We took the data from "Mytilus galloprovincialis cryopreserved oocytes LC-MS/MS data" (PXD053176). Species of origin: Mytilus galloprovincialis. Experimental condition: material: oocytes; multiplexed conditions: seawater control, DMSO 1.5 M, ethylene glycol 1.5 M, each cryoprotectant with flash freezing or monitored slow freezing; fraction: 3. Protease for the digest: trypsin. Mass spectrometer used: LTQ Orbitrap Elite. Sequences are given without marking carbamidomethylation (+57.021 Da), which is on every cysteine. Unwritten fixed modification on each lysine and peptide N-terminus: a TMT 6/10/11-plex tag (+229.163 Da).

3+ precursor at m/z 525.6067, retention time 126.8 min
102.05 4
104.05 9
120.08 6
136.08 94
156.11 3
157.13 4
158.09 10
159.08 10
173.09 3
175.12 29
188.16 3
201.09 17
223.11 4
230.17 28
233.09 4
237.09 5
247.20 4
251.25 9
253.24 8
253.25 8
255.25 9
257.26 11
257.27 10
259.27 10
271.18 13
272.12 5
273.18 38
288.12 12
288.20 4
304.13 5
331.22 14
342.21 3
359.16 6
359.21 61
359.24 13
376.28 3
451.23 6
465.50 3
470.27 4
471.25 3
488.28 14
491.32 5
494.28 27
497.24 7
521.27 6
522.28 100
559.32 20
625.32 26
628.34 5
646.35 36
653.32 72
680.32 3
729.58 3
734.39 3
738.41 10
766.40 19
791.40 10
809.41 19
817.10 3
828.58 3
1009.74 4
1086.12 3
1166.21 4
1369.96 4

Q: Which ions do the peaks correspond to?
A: {"b2": 522.28, "immonium Y": 136.08, "b3": 653.32, "b1": 359.21, "y6": 646.35, "y1": 175.12, "tag ion": 230.17, "a2": 494.28, "a3": 625.32, "y5": 559.32, "y7": 809.41, "b4": 766.40, "int AE": 201.09, "y4": 488.28, "a1": 331.22, "y3": 359.24, "y2-NH3": 271.18, "int SAE": 288.12, "int SA": 159.08, "y1-NH3": 158.09, "a4": 738.41, "y7-H2O": 791.40, "immonium M": 104.05, "int SAEA": 359.16, "int AEA": 272.12, "y6-H2O": 628.34, "y4-H2O": 470.27, "immonium E": 102.05, "y2": 288.20, "int AE-CO": 173.09, "y3-NH3": 342.21, "y4-NH3": 471.25}

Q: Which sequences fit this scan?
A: EYMIYSAEALR
Posterior probability: 0.99

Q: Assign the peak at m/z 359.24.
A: You are looking at y3 at m/z 359.24, which corresponds to the last 3 residues (ALR), charge 1+.

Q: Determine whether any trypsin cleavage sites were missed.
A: None.

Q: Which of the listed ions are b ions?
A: b1, b2, b3 and b4.